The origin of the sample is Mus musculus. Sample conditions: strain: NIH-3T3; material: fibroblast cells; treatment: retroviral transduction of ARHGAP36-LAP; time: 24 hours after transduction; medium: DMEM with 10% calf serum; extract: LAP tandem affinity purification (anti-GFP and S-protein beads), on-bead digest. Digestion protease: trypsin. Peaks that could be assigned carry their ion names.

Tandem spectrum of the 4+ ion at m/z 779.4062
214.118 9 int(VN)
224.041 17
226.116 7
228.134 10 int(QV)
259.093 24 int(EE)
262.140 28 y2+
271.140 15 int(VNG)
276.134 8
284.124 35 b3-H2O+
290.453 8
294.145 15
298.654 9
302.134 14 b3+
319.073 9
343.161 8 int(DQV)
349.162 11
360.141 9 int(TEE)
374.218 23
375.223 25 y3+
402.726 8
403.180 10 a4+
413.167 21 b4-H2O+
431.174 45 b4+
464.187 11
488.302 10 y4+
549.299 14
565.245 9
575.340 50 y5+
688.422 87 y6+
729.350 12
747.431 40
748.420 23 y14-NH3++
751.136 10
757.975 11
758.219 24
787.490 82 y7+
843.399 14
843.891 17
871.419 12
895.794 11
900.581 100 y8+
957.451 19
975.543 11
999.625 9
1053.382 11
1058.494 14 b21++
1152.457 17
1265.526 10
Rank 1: ATEEPSGTGSDELIKSDQVNGVLVLSLLDK [0.90]
Mods: none
Calculated mass: 3113.5980 Da
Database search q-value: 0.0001
Source protein: Caveolae-associated protein 1 (Cavin1, O54724)
Protein positions: 33-62
Measured neutral mass: 3113.596 Da
Order not shown by the fragments: A1-E3, P5-G21, D29-K30